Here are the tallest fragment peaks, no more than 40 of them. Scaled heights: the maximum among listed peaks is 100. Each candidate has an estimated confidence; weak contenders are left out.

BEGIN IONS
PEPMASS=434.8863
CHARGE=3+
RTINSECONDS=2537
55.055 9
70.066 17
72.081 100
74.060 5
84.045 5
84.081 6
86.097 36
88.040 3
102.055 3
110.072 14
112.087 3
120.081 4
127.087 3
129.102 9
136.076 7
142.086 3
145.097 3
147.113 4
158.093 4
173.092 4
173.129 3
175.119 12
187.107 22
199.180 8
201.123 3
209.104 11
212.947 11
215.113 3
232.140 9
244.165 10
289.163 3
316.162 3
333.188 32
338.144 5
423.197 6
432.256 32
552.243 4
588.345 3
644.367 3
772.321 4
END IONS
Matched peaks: 72.08 immonium V, 74.06 immonium T, 84.05 immonium E-H2O, 88.04 a1, 102.06 immonium E, 110.07 immonium H, 112.09 immonium R-NH3, 136.08 immonium Y, 158.09 y1-NH3, 173.13 internal VT-CO, 175.12 y1, 187.11 a2, 201.12 internal VT, 209.10 internal AH, 215.11 y2-NH3, 232.14 y2, 316.16 y3-NH3, 333.19 y3, 338.14 internal AHE, 423.20 b4, 432.26 y4, 552.24 b5, 588.35 y6, 772.32 b7
Best candidate: DVAHEYGVVTGR [high]
Theoretical neutral mass: 1301.6364 Da; Precursor mass error: +0.5 ppm; Backbone bonds with an ion: 8 of 11; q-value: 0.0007; Source protein: Adenylosuccinate synthetase (purA, A0ABN9YI06); Organism: Fructobacillus tropaeoli; Neutral mass: 1301.637 Da

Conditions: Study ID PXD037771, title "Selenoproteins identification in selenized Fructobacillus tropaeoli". The sample is from Fructobacillus tropaeoli. Experimental condition: strain: CRL 2034; material: cell-free extract; medium: MRSf; time: 24 h growth; extract: size-exclusion chromatography selenium peak fraction, trypsin digest. The digestion used trypsin. Tandem mass spectra were obtained on Q Exactive HF by means of HCD fragmentation.